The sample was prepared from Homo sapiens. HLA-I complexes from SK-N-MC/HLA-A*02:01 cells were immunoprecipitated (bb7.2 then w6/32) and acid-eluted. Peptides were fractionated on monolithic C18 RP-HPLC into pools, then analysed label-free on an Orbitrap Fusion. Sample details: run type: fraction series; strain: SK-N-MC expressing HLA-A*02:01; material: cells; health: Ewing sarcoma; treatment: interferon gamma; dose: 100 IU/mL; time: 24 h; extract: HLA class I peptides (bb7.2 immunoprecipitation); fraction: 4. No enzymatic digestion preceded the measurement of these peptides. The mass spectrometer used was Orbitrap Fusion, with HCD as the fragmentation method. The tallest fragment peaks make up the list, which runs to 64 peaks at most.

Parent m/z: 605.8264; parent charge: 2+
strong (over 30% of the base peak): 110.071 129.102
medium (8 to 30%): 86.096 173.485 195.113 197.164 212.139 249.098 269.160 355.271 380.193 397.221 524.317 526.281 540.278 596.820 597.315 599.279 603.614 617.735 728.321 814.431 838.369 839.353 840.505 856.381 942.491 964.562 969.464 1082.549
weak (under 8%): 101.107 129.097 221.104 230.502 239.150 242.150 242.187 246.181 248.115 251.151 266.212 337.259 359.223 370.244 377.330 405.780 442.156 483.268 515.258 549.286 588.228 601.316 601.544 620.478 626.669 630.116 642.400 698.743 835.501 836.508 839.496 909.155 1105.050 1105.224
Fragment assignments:
| m/z | ion |
|---|---|
| 269.16 | y2 +HL |
| 397.22 | y3 +Q |
| 599.28 | y5 +SD |
| 728.32 | y6 +E |
| 856.38 | y7 +Q |
| 969.46 | y8 +I |
| 1082.55 | y9 +L |
| 242.19 | b2 +KL |
| 355.27 | b3 +I |
| 814.43 | b7 |
| 942.49 | b8 +Q |
| 540.28 | b9²⁺ +H |
| 251.15 | y2-H2O |
| 380.19 | y3-NH3 |
| 838.37 | y7-H2O |
| 839.35 | y7-NH3 |
| 337.26 | b3-H2O |
| 101.11 | a1 |
| 596.82 | precursor-H2O²⁺ |
| 597.32 | precursor-NH3²⁺ |
| 242.15 | IQ internal |
| 86.10 | immonium L/I |
| 110.07 | immonium H |
Hits:
* KLIQESDQHL	99%
Mods: none
Theoretical neutral mass: 1209.6354 Da
Error: +2.4 ppm
Bonds covered: 8 of 9
Source protein: Transcription elongation regulator 1 (TCERG1, O14776)
Residues the ladder does not order: S6-D7